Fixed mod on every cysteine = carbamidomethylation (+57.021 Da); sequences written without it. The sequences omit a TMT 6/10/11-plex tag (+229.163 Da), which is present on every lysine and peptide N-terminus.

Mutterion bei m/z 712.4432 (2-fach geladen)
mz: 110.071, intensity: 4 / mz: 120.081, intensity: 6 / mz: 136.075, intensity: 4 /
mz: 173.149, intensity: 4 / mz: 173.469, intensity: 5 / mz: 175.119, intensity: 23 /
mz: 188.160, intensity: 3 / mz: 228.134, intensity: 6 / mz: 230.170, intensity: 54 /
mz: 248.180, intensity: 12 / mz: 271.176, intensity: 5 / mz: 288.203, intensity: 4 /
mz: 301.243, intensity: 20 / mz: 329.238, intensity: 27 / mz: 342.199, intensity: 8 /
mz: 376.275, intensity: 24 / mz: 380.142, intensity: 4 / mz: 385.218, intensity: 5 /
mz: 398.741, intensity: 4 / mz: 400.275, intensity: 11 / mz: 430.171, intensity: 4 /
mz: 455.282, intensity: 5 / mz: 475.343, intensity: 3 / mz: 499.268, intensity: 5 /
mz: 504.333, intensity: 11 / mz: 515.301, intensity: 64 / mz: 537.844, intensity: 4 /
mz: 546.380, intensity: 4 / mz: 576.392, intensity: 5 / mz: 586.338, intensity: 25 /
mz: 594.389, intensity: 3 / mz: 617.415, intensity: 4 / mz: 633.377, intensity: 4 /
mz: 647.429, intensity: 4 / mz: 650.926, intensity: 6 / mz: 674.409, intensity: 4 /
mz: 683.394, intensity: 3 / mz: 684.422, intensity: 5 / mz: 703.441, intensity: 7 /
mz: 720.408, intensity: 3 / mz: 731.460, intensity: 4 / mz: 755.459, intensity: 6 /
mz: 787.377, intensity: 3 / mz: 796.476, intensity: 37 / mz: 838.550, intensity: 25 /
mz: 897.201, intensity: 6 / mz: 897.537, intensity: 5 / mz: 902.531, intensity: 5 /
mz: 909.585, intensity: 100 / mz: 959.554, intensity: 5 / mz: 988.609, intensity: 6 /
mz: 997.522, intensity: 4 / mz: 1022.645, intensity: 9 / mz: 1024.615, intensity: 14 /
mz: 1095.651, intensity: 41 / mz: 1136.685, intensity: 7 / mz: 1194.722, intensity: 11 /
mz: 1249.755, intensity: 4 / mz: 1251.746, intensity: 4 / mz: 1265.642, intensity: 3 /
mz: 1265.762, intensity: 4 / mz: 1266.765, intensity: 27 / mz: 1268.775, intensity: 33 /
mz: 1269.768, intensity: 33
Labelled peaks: {"y1+": 175.12, "int. LN": 228.13, "tag ion": 230.17, "y2-NH3+": 271.18, "y2+": 288.20, "a1+": 301.24, "b1+": 329.24, "y3-NH3+": 385.22, "b2+": 400.28, "b3+": 515.30, "b4+": 586.34, "b5+": 683.39, "precursor-H2O++": 703.44, "b6+": 796.48, "y7+": 838.55, "y8+": 909.59, "b8+": 1022.65, "y9+": 1024.62, "y10+": 1095.65, "b9+": 1136.69}
Potential peptides: {"VADAPLILNLR": 0.99}
Elemental formula: C62[13C]4H115N16[15N]O17
Mass error: -3.0 ppm
Share of listed intensity explained: 61%
Backbone bonds with an ion: 9 of 10
Source protein: Nucleoporin NUP120 (NUP120, G0S0E7)
Position in protein: 107-117
Precursor neutral mass: 1422.872 Da
Stretches of unproven order: none

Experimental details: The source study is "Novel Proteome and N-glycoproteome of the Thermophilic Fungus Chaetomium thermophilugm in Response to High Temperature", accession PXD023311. Source organism: Thermochaetoides thermophila. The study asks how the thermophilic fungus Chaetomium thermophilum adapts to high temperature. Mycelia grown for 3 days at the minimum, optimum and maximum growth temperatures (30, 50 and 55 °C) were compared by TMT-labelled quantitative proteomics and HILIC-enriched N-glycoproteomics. Sample details: strain: CGMCC 3.17990; material: mycelium; medium: CCM medium; time: 3 days growth; temperature: 30, 50 and 55 °C mixed in one TMT set; fraction: 1. Protease for the digest: trypsin. MS2 spectra: HCD, acquired on Q Exactive Plus.